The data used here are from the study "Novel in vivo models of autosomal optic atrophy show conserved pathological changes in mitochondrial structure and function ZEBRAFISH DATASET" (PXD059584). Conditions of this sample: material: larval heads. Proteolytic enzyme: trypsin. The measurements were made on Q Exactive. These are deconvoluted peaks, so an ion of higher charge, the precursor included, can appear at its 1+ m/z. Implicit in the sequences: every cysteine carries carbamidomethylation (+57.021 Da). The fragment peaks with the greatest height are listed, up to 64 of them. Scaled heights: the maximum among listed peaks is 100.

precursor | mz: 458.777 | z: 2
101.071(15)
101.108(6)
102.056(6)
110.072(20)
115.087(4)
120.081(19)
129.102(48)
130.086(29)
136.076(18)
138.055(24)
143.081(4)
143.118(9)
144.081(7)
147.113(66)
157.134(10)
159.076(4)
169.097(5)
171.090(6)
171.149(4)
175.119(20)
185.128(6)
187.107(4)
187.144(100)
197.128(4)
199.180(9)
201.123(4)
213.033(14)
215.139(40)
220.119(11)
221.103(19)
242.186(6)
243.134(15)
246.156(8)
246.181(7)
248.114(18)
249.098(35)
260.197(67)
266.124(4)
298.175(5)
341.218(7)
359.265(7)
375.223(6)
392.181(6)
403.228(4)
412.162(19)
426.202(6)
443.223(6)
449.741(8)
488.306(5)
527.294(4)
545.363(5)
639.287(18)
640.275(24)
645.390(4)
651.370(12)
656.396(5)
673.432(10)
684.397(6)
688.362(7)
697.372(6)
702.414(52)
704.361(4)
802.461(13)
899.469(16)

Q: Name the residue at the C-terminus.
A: K, lysine.

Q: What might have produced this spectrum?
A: TLGTGQVIK - confident

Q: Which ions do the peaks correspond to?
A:
* 101.071 = immonium Q
* 101.108 = immonium K
* 129.102 = y1-H2O
* 130.086 = y1-NH3
* 147.113 = y1
* 187.144 = a2
* 197.128 = b2-H2O
* 215.139 = b2
* 242.186 = y2-H2O
* 260.197 = y2
* 341.218 = internal-QVI
* 359.265 = y3
* 645.390 = y6
* 684.397 = y7-H2O
* 702.414 = y7

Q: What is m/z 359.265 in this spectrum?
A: m/z 359.265 is identified as y3, representing the last 3 residues (VIK), charge 1+.

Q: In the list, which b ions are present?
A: b2.

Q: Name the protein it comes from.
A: peptidylprolyl isomerase (fkbp2, A9JSW0), residues 75 to 83.

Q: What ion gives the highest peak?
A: m/z 187.144 is assigned as a2, that is, the first 2 residues (TL), charge 1+, minus CO.